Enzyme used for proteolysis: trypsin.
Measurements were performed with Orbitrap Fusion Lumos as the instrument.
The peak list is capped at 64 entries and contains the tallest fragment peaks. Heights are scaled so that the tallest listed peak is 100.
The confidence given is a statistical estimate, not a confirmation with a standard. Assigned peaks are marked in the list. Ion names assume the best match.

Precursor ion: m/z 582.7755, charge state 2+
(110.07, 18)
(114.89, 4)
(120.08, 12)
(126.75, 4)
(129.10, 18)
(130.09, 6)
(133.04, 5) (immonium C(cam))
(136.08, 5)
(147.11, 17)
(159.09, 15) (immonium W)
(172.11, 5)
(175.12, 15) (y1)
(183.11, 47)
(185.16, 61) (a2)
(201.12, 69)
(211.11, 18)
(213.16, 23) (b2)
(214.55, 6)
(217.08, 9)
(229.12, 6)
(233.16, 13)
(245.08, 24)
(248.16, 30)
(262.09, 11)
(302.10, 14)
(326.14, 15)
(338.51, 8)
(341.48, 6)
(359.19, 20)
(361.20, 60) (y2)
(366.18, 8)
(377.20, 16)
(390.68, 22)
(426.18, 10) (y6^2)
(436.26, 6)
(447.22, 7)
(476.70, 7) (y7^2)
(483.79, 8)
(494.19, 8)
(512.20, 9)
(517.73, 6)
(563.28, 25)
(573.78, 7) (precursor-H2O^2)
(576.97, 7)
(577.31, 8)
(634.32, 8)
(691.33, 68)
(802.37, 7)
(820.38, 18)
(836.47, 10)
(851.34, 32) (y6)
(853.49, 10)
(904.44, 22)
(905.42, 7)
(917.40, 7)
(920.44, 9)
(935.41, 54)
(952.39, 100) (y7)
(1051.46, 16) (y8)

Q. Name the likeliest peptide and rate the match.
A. IVTC[Carbamidomethyl]QSDWR
Probability: 0.99
Apparently also in the isolation window: EVDEGAWETK (2+, m/z 582.26): y1 147.11, b2 229.12, y2 248.16, y3 377.20, y5 634.32, y7 820.38, y8 935.41